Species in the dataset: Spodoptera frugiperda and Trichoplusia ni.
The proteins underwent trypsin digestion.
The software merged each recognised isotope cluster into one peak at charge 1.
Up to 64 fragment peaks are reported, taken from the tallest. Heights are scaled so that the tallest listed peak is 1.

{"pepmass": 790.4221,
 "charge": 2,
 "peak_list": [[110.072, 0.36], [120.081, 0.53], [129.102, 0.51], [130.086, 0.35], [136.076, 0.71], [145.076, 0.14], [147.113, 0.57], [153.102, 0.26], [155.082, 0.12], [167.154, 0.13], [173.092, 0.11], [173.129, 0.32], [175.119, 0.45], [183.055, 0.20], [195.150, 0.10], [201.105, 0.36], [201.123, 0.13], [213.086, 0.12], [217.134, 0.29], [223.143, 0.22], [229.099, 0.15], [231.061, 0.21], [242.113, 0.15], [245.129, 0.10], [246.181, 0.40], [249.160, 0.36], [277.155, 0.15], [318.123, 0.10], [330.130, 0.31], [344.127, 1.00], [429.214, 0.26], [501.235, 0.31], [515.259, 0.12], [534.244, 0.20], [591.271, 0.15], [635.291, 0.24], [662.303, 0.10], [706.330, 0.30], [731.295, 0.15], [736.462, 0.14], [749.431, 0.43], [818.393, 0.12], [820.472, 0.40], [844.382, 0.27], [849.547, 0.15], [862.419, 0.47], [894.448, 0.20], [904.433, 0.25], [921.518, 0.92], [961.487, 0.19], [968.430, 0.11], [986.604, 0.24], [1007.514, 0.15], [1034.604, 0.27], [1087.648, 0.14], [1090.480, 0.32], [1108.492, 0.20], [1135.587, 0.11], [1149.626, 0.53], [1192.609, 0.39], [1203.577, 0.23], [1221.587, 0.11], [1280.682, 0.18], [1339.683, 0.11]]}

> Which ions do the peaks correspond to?
mz,ion
110.072,imm H
129.102,y1-H2O
130.086,y1-NH3
136.076,imm Y
147.113,y1
231.061,b2
246.181,y2
330.130,b3
515.259,internal-YTHL
731.295,b6
736.462,y6
844.382,b7
849.547,y7
986.604,y8
1087.648,y9
1090.480,b9-H2O
1108.492,b9
1203.577,b10-H2O
1221.587,b10

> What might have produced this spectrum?
- DDVYTHLYTLIVK (0.99)

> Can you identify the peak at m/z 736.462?
m/z 736.462 represents y6, namely the last 6 residues (YTLIVK), charge 1+.

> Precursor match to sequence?
Computed m/z 790.4220, giving +0.2 ppm error.

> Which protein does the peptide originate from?
Calreticulin (LOC118281274, A0A2H1WNA6, Spodoptera frugiperda), residues 165 to 177; number of other genes with the same peptide: 1.

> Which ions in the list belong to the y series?
y1, y2, y6, y7, y8 and y9.